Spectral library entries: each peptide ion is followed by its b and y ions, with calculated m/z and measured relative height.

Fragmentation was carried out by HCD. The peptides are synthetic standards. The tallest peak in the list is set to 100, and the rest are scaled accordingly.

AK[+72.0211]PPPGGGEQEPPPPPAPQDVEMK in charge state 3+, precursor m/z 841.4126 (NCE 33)
peak_mz:1111.545, rel:100, label:y10
peak_mz:1208.598, rel:92, label:y11
peak_mz:604.803, rel:88, label:y11^2+
peak_mz:556.276, rel:68, label:y10^2+
peak_mz:653.329, rel:67, label:y12^2+
peak_mz:701.855, rel:64, label:y13^2+
peak_mz:1014.492, rel:54, label:y9
peak_mz:846.403, rel:39, label:y7
peak_mz:1305.651, rel:39, label:y12
peak_mz:272.160, rel:38, label:b2
peak_mz:1120.527, rel:25, label:b11
peak_mz:278.153, rel:25, label:y2
peak_mz:1402.703, rel:20, label:y13
peak_mz:506.264, rel:14, label:y4
peak_mz:147.113, rel:10, label:y1
peak_mz:507.750, rel:9, label:y9^2+
peak_mz:466.266, rel:9, label:b4
peak_mz:1126.039, rel:8, label:y22^2+
peak_mz:917.440, rel:7, label:y8
peak_mz:621.291, rel:6, label:y5
peak_mz:1077.512, rel:6, label:y21^2+
peak_mz:609.293, rel:5, label:b12^2+
peak_mz:369.213, rel:5, label:b3
peak_mz:423.705, rel:5, label:y7^2+
peak_mz:863.426, rel:5, label:b9
peak_mz:734.383, rel:5, label:b8
peak_mz:677.362, rel:5, label:b7
peak_mz:620.340, rel:4, label:b6
peak_mz:560.767, rel:4, label:b11^2+
peak_mz:407.196, rel:3, label:y3

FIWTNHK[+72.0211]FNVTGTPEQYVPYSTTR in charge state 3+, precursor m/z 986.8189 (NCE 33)
peak_mz:724.362, rel:100, label:y6
peak_mz:1340.648, rel:47, label:y11
peak_mz:986.494, rel:37, label:y8
peak_mz:1260.616, rel:20, label:b9
peak_mz:175.119, rel:19, label:y1
peak_mz:1359.684, rel:16, label:b10
peak_mz:823.431, rel:15, label:y7
peak_mz:1114.553, rel:14, label:y9
peak_mz:799.389, rel:10, label:b6

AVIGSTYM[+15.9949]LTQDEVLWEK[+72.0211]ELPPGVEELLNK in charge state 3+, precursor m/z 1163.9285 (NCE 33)
peak_mz:1095.604, rel:100, label:y10
peak_mz:548.306, rel:28, label:y10^2+
peak_mz:998.552, rel:14, label:y9
peak_mz:261.156, rel:9, label:y2
peak_mz:901.499, rel:8, label:y8
peak_mz:1208.688, rel:8, label:y11
peak_mz:147.113, rel:7, label:y1
peak_mz:1425.657, rel:7, label:b13
peak_mz:745.409, rel:6, label:y6
peak_mz:499.779, rel:6, label:y9^2+
peak_mz:1637.809, rel:5, label:b15
peak_mz:952.481, rel:5, label:b9
peak_mz:1537.847, rel:4, label:y13
peak_mz:1524.725, rel:4, label:b14
peak_mz:374.240, rel:4, label:y3
peak_mz:171.113, rel:3, label:b2
peak_mz:839.397, rel:3, label:b8
peak_mz:341.218, rel:3, label:b4
peak_mz:529.298, rel:3, label:b6

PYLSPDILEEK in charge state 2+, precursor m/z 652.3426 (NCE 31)
peak_mz:261.123, rel:100, label:b2
peak_mz:930.478, rel:52, label:y8
peak_mz:843.446, rel:49, label:y7
peak_mz:1043.562, rel:41, label:y9
peak_mz:1206.625, rel:25, label:y10
peak_mz:374.207, rel:21, label:b3
peak_mz:518.282, rel:18, label:y4
peak_mz:276.155, rel:14, label:y2
peak_mz:147.113, rel:14, label:y1
peak_mz:405.198, rel:13, label:y3
peak_mz:461.239, rel:12, label:b4
peak_mz:631.366, rel:10, label:y5
peak_mz:746.393, rel:7, label:y6
peak_mz:673.319, rel:5, label:b6
peak_mz:422.227, rel:5, label:y7^2+
peak_mz:786.403, rel:4, label:b7
peak_mz:558.292, rel:2, label:b5
peak_mz:899.487, rel:2, label:b8
peak_mz:522.285, rel:1, label:y9^2+
peak_mz:1157.573, rel:1, label:b10
peak_mz:373.700, rel:1, label:y6^2+
peak_mz:1028.530, rel:1, label:b9

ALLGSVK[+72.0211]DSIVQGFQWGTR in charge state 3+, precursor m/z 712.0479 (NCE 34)
peak_mz:851.416, rel:100, label:y7
peak_mz:979.474, rel:75, label:y8
peak_mz:175.119, rel:42, label:y1
peak_mz:185.128, rel:38, label:b2
peak_mz:1078.543, rel:31, label:y9
peak_mz:519.267, rel:24, label:y4
peak_mz:647.326, rel:23, label:y5
peak_mz:333.188, rel:19, label:y3
peak_mz:794.394, rel:17, label:y6
peak_mz:371.229, rel:16, label:b7^2+
peak_mz:355.234, rel:12, label:b4
peak_mz:298.213, rel:10, label:b3
peak_mz:1278.659, rel:9, label:y11
peak_mz:943.509, rel:8, label:b9
peak_mz:741.451, rel:7, label:b7

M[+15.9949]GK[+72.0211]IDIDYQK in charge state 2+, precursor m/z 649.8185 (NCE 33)
peak_mz:405.180, rel:100, label:b3
peak_mz:894.457, rel:85, label:y7
peak_mz:781.373, rel:74, label:y6
peak_mz:438.235, rel:37, label:y3
peak_mz:147.113, rel:35, label:y1
peak_mz:553.262, rel:34, label:y4
peak_mz:666.346, rel:30, label:y5
peak_mz:275.171, rel:23, label:y2
peak_mz:1151.594, rel:14, label:y9
peak_mz:1094.573, rel:13, label:y8
peak_mz:205.064, rel:11, label:b2
peak_mz:861.402, rel:6, label:b7
peak_mz:518.264, rel:6, label:b4

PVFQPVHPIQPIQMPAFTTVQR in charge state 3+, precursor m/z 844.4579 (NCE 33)
peak_mz:919.500, rel:100, label:y8
peak_mz:197.128, rel:47, label:b2
peak_mz:1388.735, rel:34, label:y12
peak_mz:1050.540, rel:31, label:y9
peak_mz:1178.599, rel:30, label:y10
peak_mz:572.319, rel:29, label:b10^2+
peak_mz:175.119, rel:24, label:y1
peak_mz:1143.631, rel:21, label:b10
peak_mz:805.436, rel:21, label:b7
peak_mz:751.410, rel:15, label:y6
peak_mz:1726.931, rel:13, label:y15
peak_mz:460.253, rel:12, label:y8^2+
peak_mz:472.255, rel:12, label:b4
peak_mz:403.221, rel:11, label:b7^2+
peak_mz:668.377, rel:9, label:b6
peak_mz:508.290, rel:9, label:b9^2+
peak_mz:344.197, rel:8, label:b3
peak_mz:604.341, rel:8, label:y5
peak_mz:1168.123, rel:7, label:y20^2+

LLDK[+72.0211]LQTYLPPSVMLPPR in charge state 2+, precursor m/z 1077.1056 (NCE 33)
peak_mz:993.555, rel:100, label:y9
peak_mz:1106.639, rel:26, label:y10
peak_mz:1370.750, rel:24, label:y12
peak_mz:1498.809, rel:21, label:y13
peak_mz:1269.702, rel:19, label:y11
peak_mz:369.224, rel:19, label:y3
peak_mz:542.318, rel:11, label:b4
peak_mz:1611.893, rel:7, label:y14
peak_mz:896.502, rel:5, label:y8
peak_mz:655.403, rel:4, label:b5
peak_mz:175.119, rel:4, label:y1
peak_mz:227.175, rel:3, label:b2
peak_mz:613.349, rel:3, label:y5
peak_mz:342.202, rel:3, label:b3
peak_mz:783.461, rel:3, label:b6
peak_mz:1047.572, rel:2, label:b8
peak_mz:482.309, rel:2, label:y4
peak_mz:884.509, rel:2, label:b7
peak_mz:712.417, rel:2, label:y6
peak_mz:272.172, rel:1, label:y2
peak_mz:497.281, rel:1, label:y9^2+

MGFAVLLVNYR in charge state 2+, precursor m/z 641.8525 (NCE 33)
peak_mz:777.462, rel:100, label:y6
peak_mz:876.530, rel:55, label:y7
peak_mz:664.378, rel:51, label:y5
peak_mz:336.138, rel:37, label:b3
peak_mz:947.567, rel:36, label:y8
peak_mz:551.294, rel:32, label:y4
peak_mz:407.175, rel:17, label:b4
peak_mz:1151.657, rel:17, label:y10
peak_mz:189.069, rel:14, label:b2
peak_mz:452.225, rel:12, label:y3
peak_mz:175.119, rel:10, label:y1
peak_mz:1094.636, rel:6, label:y9
peak_mz:506.243, rel:4, label:b5
peak_mz:338.182, rel:4, label:y2
peak_mz:619.327, rel:2, label:b6

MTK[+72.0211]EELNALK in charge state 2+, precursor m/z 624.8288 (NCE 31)
peak_mz:816.446, rel:100, label:y7
peak_mz:1016.562, rel:65, label:y8
peak_mz:147.113, rel:44, label:y1
peak_mz:687.404, rel:44, label:y6
peak_mz:559.309, rel:31, label:y9^2+
peak_mz:508.785, rel:30, label:y8^2+
peak_mz:233.095, rel:27, label:b2
peak_mz:1117.610, rel:26, label:y9
peak_mz:445.277, rel:23, label:y4
peak_mz:260.197, rel:19, label:y2
peak_mz:558.361, rel:18, label:y5
peak_mz:331.234, rel:16, label:y3
peak_mz:433.212, rel:15, label:b3
peak_mz:562.254, rel:6, label:b4
peak_mz:989.461, rel:6, label:b8
peak_mz:691.297, rel:5, label:b5
peak_mz:804.381, rel:3, label:b6
peak_mz:495.234, rel:2, label:b8^2+
peak_mz:459.715, rel:2, label:b7^2+
peak_mz:402.694, rel:1, label:b6^2+